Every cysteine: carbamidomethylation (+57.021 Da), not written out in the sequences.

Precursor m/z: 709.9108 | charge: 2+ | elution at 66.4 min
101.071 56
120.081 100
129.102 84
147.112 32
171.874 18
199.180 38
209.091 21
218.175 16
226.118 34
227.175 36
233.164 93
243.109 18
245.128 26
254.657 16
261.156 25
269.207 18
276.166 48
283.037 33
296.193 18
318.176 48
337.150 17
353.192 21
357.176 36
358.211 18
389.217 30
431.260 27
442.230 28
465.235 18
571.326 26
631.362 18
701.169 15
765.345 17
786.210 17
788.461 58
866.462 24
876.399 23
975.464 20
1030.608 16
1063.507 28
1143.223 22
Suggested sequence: FLQNKPFIIGNK 99%
Formula: C68H107N17O16; Mass error: -0.8 ppm; Bonds covered: 6 of 11; From protein: glutathione transferase (gstt1a, A0A671X715); Protein positions: 191-202; Organism: Sparus aurata; Order not shown by the fragments: F1-L2, N4-K5, P6-I8, G10-N11
Assigned peaks:
- 147.112: y(1)
- 318.176: y(3)
- 431.260: y(4)
- 788.461: y(7)
- 1030.608: y(9)
- 261.156: b(2)
- 389.217: b(3)
- 631.362: b(5)
- 129.102: y(1)-H2O
- 571.326: b(10)-NH3^2
- 233.164: a(2)
- 358.211: internal PFI
- 101.071: imm(Q)
- 120.081: imm(F)

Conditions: Species of origin: Sparus aurata. Label-free shotgun proteomics of gilthead seabream liver to characterise the hepatic stress response. Three separate trials (overcrowding, repeated net handling with air exposure, and hypoxia) each compared a control group with a challenged group in triplicate tanks, with two fish sampled per tank. Conditions of this sample: material: liver; trial: net handling; time: 45 days. The peptides come from proteins digested with trypsin. MS/MS acquired on Q Exactive.